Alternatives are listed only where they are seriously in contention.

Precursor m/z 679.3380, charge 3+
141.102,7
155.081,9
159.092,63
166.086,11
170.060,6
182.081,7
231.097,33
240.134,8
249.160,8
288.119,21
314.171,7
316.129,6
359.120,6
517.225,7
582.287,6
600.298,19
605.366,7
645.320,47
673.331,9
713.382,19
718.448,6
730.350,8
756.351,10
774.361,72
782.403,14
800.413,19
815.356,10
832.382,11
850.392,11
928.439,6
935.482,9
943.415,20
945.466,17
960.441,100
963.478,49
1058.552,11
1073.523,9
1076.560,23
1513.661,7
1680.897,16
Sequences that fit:
1) DDQKIISYLWEKTQGPD (0.99)
Calculated monoisotopic mass: 2034.9898 Da | Mass error: +1.1 ppm | Matched intensity: 82% | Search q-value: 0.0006 | Taxon: Homo sapiens | Precursor neutral mass: 2034.992 Da | Order taken from the database: D1-Q3, K4-I5, T13-Q14, P16-D17
Marked peaks:
m/z 155.08: internal GP
m/z 159.09: imm. W
m/z 231.10: y2
m/z 288.12: y3
m/z 316.13: internal WE
m/z 359.12: b3
m/z 517.23: y5
m/z 582.29: b5-H2O
m/z 600.30: b5
m/z 645.32: y6
m/z 673.33: precursor-H2O^3+
m/z 713.38: b6
m/z 756.35: y7-H2O
m/z 774.36: y7
m/z 782.40: b7-H2O
m/z 800.41: b7
m/z 935.48: a8
m/z 943.42: y8-NH3
m/z 945.47: b8-H2O
m/z 960.44: y8
m/z 963.48: b8
m/z 1058.55: b9-H2O
m/z 1073.52: y9
m/z 1076.56: b9

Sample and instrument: Organisms in this study: Homo sapiens and Human immunodeficiency virus 1. Sample details: strain: CD4.221-C*12:02; material: B lymphoblastoid cells; treatment: HIV-1 NL4-3 PolV472A infection; genotype: virus Pol V472A mutant; time: 3 days post infection; extract: HLA class I peptides (W6/32 immunoprecipitation); fraction: even fraction pool. The samples were not digested with a protease. Measured on Q Exactive HF.